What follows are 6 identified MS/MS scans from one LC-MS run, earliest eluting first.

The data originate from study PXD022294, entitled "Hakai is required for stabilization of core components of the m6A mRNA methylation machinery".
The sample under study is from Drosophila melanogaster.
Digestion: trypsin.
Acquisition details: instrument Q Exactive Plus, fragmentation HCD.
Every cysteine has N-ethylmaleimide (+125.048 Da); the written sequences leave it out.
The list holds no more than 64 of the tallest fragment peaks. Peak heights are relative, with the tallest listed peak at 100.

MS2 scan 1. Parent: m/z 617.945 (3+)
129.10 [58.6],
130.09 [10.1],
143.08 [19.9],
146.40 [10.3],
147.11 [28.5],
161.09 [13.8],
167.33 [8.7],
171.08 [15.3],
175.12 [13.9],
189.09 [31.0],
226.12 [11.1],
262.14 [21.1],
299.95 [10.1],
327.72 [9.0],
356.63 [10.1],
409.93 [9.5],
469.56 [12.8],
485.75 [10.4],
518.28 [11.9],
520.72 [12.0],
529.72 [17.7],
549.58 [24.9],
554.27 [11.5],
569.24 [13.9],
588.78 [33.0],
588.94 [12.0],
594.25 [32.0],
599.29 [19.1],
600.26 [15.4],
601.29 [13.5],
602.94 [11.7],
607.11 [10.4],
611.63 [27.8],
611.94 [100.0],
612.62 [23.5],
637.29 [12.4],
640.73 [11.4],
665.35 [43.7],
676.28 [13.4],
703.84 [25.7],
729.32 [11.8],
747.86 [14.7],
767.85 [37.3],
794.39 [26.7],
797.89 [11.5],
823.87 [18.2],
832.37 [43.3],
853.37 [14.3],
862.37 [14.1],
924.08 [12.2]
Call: STEDKDASSHESSTKDK
Conf.: good
Not ruled out: none close
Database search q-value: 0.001
Observed mass: 1850.813 Da
Order not shown by the fragments: D4-D6, A7-H10, S12-K15
Peak assignments:
y1	147.11
y2	262.14
y6	665.35
y7	794.39
y11^2	588.78
y14^2	767.85
y15^2	832.37
y16^3	588.94
b2	189.09
b6	676.28
b10^2	529.72
b11^2	594.25
b16^2	853.37
y1-H2O	129.10
y1-NH3	130.09
y12-H2O^2	637.29
b2-H2O	171.08
b10-H2O^2	520.72
a2	161.09
p-H2O^3	611.94

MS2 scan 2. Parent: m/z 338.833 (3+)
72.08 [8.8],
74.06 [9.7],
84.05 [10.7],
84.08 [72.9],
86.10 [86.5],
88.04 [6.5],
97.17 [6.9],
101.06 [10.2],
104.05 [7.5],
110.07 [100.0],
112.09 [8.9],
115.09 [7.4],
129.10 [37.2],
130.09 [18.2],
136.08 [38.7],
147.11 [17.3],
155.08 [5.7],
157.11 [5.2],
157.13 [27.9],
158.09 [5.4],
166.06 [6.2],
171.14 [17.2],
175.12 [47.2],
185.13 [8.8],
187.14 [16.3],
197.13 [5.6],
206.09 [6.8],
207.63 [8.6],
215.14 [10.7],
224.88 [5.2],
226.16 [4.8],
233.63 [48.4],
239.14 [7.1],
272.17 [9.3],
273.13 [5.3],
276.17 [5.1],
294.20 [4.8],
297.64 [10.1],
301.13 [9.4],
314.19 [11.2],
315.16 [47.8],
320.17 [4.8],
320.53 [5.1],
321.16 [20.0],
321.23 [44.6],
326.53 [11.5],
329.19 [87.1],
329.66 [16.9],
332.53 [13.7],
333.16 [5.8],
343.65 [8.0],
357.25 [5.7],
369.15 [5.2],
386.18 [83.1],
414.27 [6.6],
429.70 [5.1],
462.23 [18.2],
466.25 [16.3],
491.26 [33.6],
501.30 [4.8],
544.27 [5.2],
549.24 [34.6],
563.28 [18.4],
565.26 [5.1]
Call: RNDYHGPR
Conf.: firm
Not ruled out: none close
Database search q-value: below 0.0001
Observed mass: 1013.477 Da
Order not shown by the fragments: N2-D3
Peak assignments:
y1	175.12
y2	272.17
y3	329.19
y4	466.25
y4^2	233.63
y5^2	315.16
y7^2	429.70
b3	386.18
b4	549.24
b5^2	343.65
y1-H2O	157.11
y1-NH3	158.09
b3-NH3	369.15
p-NH3^3	333.16
internal GP	155.08
internal YH-CO	273.13
internal YH	301.13
Imm-D	88.04
Imm-H	110.07
Imm-R-NH3	112.09
Imm-Y	136.08

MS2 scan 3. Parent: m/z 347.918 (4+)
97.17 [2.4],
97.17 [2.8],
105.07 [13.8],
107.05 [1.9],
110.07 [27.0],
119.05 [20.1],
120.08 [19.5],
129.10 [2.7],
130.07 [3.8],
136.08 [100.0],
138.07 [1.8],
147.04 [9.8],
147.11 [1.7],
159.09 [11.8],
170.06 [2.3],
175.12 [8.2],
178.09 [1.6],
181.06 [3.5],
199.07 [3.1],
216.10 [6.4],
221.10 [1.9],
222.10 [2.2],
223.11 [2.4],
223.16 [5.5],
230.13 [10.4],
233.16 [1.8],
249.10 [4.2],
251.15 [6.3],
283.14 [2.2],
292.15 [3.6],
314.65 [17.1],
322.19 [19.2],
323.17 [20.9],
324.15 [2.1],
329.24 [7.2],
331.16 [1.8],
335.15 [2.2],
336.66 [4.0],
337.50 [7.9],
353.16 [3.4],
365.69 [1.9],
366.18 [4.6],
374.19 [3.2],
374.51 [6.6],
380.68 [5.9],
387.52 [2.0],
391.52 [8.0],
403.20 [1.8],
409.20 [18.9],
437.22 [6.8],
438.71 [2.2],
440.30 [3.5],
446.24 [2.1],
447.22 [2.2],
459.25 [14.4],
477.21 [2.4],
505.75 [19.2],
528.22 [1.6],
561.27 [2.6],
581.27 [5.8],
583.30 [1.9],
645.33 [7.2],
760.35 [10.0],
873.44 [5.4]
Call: YSQHLDWHFR
Conf.: firm
Not ruled out: none close
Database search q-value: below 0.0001
Observed mass: 1387.643 Da
Order not shown by the fragments: S2-Q3
Peak assignments:
y1	175.12
y2	322.19
y3	459.25
y3^2	230.13
y4	645.33
y4^2	323.17
y5	760.35
y5^2	380.68
y6	873.44
y6^2	437.22
y7^2	505.75
y7^3	337.50
y9^3	409.20
y4-NH3^2	314.65
y8-NH3^2	561.27
a2	223.11
internal SQ	216.10
internal HL-CO	223.16
internal HL	251.15
internal WH	324.15
internal SQH-H2O	335.15
internal SQH	353.16
internal HLD	366.18
Imm-H	110.07
Imm-F	120.08
Imm-Y	136.08
Imm-W	159.09

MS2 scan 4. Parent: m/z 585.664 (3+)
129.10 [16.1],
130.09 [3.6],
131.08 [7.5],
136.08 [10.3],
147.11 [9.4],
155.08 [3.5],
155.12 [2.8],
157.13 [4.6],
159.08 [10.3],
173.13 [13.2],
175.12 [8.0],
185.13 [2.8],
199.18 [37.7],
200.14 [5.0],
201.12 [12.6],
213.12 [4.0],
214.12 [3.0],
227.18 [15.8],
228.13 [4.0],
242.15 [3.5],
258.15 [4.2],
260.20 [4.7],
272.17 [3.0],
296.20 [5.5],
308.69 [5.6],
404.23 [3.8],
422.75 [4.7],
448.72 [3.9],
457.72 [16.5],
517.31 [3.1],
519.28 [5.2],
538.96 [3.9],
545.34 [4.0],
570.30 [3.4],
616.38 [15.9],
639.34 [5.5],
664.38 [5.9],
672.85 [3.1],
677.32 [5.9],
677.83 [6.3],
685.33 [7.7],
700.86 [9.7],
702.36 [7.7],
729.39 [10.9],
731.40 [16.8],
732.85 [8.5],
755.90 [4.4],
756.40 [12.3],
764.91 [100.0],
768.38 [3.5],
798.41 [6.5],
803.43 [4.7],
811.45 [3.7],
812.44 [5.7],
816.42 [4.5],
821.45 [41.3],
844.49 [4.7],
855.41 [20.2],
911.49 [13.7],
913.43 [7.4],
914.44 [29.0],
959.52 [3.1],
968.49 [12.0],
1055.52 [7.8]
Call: ILAIRNDDLDALREK
Conf.: firm
Not ruled out: none close
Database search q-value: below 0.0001
Observed mass: 1753.970 Da
Order not shown by the fragments: R5-D7, L12-E14
Peak assignments:
y1	147.11
y4	545.34
y5	616.38
y5^2	308.69
y6	731.40
y7	844.49
y7^2	422.75
y8	959.52
y11^2	672.85
y12^2	729.39
y13^2	764.91
y14^2	821.45
b2	227.18
b8	911.49
b10^2	570.30
y1-H2O	129.10
y1-NH3	130.09
y2-H2O	258.15
y13-H2O^2	755.90
y13-NH3^2	756.40
y14-H2O^2	812.44
a2	199.18
internal LA-CO	157.13
internal LA	185.13

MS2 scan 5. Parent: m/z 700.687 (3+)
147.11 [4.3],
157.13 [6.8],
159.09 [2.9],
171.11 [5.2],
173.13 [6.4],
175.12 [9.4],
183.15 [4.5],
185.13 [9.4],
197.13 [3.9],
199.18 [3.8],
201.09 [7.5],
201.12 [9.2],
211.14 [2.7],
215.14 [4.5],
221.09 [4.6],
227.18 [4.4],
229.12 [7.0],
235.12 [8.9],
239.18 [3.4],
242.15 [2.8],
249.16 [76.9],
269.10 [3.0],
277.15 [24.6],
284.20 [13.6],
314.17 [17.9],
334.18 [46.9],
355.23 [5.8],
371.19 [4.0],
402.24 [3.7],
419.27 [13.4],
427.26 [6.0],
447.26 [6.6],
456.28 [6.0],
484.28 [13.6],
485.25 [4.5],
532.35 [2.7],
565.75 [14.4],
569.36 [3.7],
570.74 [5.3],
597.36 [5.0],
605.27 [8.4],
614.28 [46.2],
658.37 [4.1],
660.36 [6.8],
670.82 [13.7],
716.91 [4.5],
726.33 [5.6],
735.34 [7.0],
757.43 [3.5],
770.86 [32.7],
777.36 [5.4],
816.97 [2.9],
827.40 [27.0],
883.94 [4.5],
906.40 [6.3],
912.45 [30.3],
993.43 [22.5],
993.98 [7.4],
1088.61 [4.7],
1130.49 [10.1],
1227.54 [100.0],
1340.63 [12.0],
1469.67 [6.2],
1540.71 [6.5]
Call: LYGLLAELPHSEYEYFR
Conf.: firm
Not ruled out: none close
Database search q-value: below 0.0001
Observed mass: 2099.039 Da
Order not shown by the fragments: Y13-E14, Y15-F16
Peak assignments:
y1	175.12
y3	485.25
y5	777.36
y6	906.40
y7	993.43
y8	1130.49
y8^2	565.75
y9	1227.54
y9^2	614.28
y10	1340.63
y10^2	670.82
y11	1469.67
y11^2	735.34
y12	1540.71
y12^2	770.86
y13^2	827.40
y14^2	883.94
y15^2	912.45
y16^2	993.98
b2	277.15
b3	334.18
b4	447.26
y9-H2O^2	605.27
y11-H2O^2	726.33
a2	249.16
a4	419.27
internal LA-CO	157.13
internal GL	171.11
internal LP-CO	183.15
internal LA	185.13
internal LL-CO	199.18
internal AE	201.09
internal LP	211.14
internal YG	221.09
internal LL	227.18
internal PH	235.12
internal GLL	284.20
internal LAE	314.17
internal GLLA	355.23
internal LLAE	427.26

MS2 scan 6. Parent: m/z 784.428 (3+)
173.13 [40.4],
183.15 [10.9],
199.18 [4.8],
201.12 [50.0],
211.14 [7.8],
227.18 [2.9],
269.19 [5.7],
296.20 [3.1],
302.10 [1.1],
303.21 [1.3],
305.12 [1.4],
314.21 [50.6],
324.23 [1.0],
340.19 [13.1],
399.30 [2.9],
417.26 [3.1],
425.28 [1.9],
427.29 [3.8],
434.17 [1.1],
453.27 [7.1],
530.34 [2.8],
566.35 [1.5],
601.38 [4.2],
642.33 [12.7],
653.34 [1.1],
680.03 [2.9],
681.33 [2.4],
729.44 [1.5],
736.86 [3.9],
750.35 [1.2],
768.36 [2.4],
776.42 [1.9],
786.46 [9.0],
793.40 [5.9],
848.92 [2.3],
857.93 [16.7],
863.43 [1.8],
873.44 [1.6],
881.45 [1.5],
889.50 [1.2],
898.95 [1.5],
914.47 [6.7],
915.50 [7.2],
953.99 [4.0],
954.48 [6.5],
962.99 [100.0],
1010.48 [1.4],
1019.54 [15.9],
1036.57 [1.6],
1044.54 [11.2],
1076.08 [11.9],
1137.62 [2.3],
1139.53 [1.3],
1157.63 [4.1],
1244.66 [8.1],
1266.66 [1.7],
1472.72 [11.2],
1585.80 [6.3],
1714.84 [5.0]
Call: SILLPIELCSIEEGQALNRK
Conf.: firm
Not ruled out: none close
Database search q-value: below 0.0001
Observed mass: 2350.262 Da
Order not shown by the fragments: S1-I2, R19-K20
Peak assignments:
y2	303.21
y3	417.26
y4	530.34
y5	601.38
y6	729.44
y7	786.46
y8	915.50
y9	1044.54
y10	1157.63
y11	1244.66
y12	1472.72
y12^2	736.86
y13	1585.80
y13^2	793.40
y14	1714.84
y14^2	857.93
y15^2	914.47
y16^2	962.99
y17^2	1019.54
y17^3	680.03
y18^2	1076.08
b2	201.12
b3	314.21
b4	427.29
y14-H2O^2	848.92
y16-H2O^2	953.99
y16-NH3^2	954.48
b3-H2O	296.20
a2	173.13
a4	399.30
internal LP-CO	183.15
internal IL-CO	199.18
internal LP	211.14
internal IL	227.18
internal LLP	324.23
internal PIE	340.19
internal LPIE	453.27
internal PIELC	681.33
internal PIELCS	768.36